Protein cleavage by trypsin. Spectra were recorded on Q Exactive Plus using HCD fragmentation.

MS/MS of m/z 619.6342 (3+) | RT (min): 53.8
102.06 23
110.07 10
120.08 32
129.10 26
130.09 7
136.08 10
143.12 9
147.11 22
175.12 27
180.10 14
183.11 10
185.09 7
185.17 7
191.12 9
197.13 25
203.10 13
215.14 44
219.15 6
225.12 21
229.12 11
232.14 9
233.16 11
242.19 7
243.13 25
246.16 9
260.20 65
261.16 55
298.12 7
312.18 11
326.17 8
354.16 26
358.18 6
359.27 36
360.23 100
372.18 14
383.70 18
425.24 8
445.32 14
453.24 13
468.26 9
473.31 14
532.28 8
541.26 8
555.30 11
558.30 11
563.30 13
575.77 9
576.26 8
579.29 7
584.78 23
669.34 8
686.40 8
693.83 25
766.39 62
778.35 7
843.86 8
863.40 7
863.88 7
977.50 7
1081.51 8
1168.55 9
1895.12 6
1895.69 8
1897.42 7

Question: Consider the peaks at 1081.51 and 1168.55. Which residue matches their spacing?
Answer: The two peaks differ by 87.04; this matches serine (S), residue mass 87.03.

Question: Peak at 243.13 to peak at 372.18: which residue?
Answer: With a residue mass of 129.04, glutamate (E) matches the gap of 129.05.

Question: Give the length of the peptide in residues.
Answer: 18 amino acid residues.

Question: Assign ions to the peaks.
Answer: 175.12: y1, 312.18: y2, 468.26: y4, 555.30: y5, 669.34: y6, 766.39: y7, 383.70: y7++, 1081.51: y11, 541.26: y11++, 1168.55: y12, 584.78: y12++, 693.83: y14++, 243.13: b2, 372.18: b3, 326.17: y6-H2O++, 575.77: y12-H2O++, 576.26: y12-NH3++, 225.12: b2-H2O, 354.16: b3-H2O, 453.24: b4-H2O, 102.06: a1, 215.14: a2, 229.12: int EV, 110.07: Imm-H, 120.08: Imm-F

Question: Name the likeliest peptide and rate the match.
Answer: ELEVFASGGSNPNSGVHR (confidence 99%)

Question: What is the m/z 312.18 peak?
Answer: Ion y2 is the peak at m/z 312.18: the last 2 residues (HR), charge 1+.

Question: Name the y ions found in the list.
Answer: y1, y2, y4, y5, y6, y7, y11, y12 and y14.